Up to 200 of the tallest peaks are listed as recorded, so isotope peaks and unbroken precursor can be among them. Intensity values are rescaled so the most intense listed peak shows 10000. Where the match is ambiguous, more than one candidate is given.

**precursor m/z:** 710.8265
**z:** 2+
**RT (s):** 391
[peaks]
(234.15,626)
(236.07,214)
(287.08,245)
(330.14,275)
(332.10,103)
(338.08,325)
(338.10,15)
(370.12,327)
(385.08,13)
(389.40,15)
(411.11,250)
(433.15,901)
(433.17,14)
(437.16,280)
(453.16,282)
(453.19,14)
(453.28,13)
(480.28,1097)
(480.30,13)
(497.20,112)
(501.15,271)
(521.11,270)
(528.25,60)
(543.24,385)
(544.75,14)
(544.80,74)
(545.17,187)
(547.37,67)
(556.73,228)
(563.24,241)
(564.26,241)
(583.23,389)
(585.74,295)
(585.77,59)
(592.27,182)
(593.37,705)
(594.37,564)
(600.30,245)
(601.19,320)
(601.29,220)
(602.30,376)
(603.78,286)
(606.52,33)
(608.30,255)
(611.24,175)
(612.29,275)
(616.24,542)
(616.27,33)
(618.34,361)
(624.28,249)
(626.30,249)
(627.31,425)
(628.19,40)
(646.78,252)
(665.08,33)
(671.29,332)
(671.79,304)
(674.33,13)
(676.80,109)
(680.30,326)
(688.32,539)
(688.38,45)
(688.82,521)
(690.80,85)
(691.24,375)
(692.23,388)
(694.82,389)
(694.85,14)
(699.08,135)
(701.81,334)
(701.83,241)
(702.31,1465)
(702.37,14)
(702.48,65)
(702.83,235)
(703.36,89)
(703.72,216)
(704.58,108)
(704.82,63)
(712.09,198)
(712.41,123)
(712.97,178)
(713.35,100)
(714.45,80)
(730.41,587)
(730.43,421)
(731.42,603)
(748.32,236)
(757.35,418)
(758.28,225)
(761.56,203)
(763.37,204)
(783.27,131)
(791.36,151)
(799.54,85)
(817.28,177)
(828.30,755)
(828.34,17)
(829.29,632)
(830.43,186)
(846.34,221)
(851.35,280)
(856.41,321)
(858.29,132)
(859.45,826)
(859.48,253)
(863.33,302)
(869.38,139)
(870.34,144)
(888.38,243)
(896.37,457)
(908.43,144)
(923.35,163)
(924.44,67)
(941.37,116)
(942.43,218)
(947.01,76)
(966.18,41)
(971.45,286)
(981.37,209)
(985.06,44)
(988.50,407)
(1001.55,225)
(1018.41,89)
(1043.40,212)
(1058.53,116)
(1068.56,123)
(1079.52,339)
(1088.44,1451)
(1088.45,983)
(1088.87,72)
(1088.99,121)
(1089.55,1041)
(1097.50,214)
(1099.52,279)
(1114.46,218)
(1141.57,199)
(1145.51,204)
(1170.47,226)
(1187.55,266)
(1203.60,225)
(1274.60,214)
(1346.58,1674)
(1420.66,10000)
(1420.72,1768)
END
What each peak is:
234.15	y(2)
332.10	b(2)
433.15	b(3)
480.28	y(4)
497.20	internal TEEH
545.17	b(4)-NH3
585.74	b(9)-NH3(2+)
593.37	y(5)
594.37	y(5)+i
602.30	y(10)(2+)
691.24	b(5)
701.83	precursor-H2O(2+)
702.31	precursor-NH3(2+)
730.43	y(6)
828.30	b(6)
829.29	b(6)+i
859.48	y(7)
923.35	b(7)-H2O
941.37	b(7)
988.50	y(8)
1088.45	b(8)
1089.55	y(9)
1170.47	b(9)-NH3
1203.60	y(10)
1420.66	precursor
Match: (+57.02)-C(+57.02)NTEEHIFVSK - probable, 90%
Chemical formula: C60H93N17O21S
Precursor error: -4.8 ppm
Explained intensity: 43%
Backbone bonds with an ion: 9 of 10
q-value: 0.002
Source protein: Lysosome-associated membrane glycoprotein 1 (Lamp1, P11438)
Position in protein: 327-337

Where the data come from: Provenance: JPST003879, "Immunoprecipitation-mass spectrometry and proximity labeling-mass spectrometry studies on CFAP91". Organism of origin: Mus musculus. Conditions of this sample: method: nanoLC-MS/MS, timsTOF Pro. The digest was prepared with trypsin.